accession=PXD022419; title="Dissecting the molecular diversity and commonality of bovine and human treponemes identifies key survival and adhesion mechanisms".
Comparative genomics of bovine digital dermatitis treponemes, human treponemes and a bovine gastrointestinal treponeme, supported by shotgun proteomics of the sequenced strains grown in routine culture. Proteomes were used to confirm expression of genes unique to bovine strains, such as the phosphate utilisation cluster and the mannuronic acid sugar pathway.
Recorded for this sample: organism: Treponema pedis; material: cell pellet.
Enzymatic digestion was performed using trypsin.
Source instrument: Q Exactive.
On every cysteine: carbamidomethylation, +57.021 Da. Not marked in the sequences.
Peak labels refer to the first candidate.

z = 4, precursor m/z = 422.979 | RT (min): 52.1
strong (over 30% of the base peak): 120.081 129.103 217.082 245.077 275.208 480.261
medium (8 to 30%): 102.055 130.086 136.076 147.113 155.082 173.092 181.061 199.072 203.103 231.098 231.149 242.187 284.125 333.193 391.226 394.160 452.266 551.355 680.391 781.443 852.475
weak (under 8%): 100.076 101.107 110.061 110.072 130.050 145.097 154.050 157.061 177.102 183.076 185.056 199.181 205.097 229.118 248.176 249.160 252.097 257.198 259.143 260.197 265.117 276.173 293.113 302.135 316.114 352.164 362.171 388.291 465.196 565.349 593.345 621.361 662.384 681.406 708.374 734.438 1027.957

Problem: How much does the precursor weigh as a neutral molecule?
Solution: 1687.887 Da, from (m/z − 1.00728) × 4.

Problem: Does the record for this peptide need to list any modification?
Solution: No, nothing to report.

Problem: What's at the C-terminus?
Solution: Lysine, symbol K.

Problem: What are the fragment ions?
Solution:
| m/z | ion |
|---|---|
| 147.113 | y1 +K |
| 275.208 | y2 +K |
| 388.291 | y3 +L |
| 551.355 | y4 +Y |
| 680.391 | y5 +E |
| 781.443 | y6 +T |
| 391.226 | y6(2+) |
| 852.475 | y7 +A |
| 276.173 | b2 +KF |
| 333.193 | b3 +G |
| 480.261 | b4 +F |
| 593.345 | b5 +I |
| 708.374 | b6 +D |
| 129.103 | y1-H2O |
| 130.086 | y1-NH3 |
| 257.198 | y2-H2O |
| 662.384 | y5-H2O |
| 259.143 | b2-NH3 |
| 101.107 | a1 |
| 248.176 | a2 |
| 452.266 | a4 |
| 565.349 | a5 |
| 284.125 | internal-EAT-H2O |
| 302.135 | internal-EAT |
| 316.114 | internal-DEA |
| 352.164 | internal-FGF |
| 394.160 | internal-TEY |
| 465.196 | internal-ATEY |
| 102.055 | immonium E |
| 120.081 | immonium F |
| 136.076 | immonium Y |

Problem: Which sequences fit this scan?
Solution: KFGFIDEATEYLKK (prob. 0.99)

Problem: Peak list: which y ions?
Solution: y1, y2, y3, y4, y5, y6 and y7.